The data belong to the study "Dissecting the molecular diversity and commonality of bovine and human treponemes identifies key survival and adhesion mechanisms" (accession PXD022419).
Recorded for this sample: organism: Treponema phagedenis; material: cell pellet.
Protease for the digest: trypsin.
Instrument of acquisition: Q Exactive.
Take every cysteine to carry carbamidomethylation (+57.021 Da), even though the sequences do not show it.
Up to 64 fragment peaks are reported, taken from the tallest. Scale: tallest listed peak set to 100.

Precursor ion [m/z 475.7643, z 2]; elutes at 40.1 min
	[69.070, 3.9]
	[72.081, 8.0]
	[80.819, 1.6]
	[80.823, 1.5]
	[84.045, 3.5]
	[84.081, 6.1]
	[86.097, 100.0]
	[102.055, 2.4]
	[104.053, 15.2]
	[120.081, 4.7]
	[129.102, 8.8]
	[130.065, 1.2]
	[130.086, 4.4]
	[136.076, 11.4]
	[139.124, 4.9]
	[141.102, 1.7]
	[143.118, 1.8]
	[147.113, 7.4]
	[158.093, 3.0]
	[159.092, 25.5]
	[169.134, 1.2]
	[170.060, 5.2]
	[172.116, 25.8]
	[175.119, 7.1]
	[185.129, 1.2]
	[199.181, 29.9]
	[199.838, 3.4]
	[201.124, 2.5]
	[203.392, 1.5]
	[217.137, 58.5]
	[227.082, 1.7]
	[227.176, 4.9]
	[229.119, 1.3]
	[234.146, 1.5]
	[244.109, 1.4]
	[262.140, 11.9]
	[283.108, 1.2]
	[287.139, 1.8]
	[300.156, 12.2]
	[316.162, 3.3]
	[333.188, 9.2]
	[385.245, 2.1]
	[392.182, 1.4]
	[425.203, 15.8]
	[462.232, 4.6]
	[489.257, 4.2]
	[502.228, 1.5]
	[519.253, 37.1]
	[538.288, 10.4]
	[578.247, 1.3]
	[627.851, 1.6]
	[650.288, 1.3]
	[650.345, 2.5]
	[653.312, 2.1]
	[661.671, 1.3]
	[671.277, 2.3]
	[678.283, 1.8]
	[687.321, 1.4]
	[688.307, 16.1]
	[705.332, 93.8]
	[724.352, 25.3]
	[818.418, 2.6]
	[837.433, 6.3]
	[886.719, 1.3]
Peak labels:
147.113  y1 +K
262.140  y2 +D
425.203  y3 +Y
538.288  y4 +I
653.312  y5 +D
724.352  y6 +A
837.433  y7 +I
227.176  b2 +II
129.102  y1-H2O
130.086  y1-NH3
199.181  a2
300.156  internal-IAD
392.182  internal-DIY
84.081  imm K-NH3
86.097  imm L/I
136.076  imm Y
Shortlist:
* IIADIYDK [0.99]
Modified residues: none
Theoretical neutral mass: 949.5120 Da
Precursor error: +2.1 ppm
Explained intensity: 40%
Bonds covered: 7 of 7
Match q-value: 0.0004
Source protein: Triosephosphate isomerase (tpiA, A0A0B7GU76)
Neutral mass: 949.514 Da
Another precursor seems to contribute: MIWGETGR/2 at m/z 475.23, with y1 175.119, y3 333.188, y4 462.232, y5 519.253, y6 705.332, y7 818.418